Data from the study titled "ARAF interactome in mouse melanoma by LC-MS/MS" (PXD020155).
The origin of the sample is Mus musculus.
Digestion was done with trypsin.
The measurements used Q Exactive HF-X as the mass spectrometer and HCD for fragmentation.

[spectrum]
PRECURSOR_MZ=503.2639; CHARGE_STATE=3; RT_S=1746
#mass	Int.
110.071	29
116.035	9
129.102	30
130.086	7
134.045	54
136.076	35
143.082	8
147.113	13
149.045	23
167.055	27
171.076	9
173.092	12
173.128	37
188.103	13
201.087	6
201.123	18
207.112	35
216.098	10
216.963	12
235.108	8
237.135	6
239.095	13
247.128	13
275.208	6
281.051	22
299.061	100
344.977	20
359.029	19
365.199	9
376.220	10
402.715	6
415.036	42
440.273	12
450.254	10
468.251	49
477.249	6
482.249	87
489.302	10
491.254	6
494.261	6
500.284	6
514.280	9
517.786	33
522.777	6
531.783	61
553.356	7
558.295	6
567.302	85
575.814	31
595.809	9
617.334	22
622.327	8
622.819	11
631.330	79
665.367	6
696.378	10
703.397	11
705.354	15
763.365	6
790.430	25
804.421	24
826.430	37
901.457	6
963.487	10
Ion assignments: y1 +D = 134.045 | y2 +L = 247.128 | b2 +AY = 235.108 | b7 = 826.430 | b8 +H = 963.487 | b8²⁺ = 482.249 | b9²⁺ +V = 531.783 | b10²⁺ +A = 567.302 | b11²⁺ +Q = 631.330 | y1-H2O = 116.035 | b9-H2O²⁺ = 522.777 | b10-H2O²⁺ = 558.295 | b11-H2O²⁺ = 622.327 | b11-NH3²⁺ = 622.819 | a2 = 207.112 | int(HV) = 237.135 | imm H = 110.071 | imm Y = 136.076
Peptide call: AYQIRGHHVAQLD
Chance of being right: 99%
Also possible: none found
Backbone bonds with an ion: 7 of 12; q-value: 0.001; Specificity: one end was not made by the enzyme; Order not fixed by the main ion series: A1-Y2, Q3-H7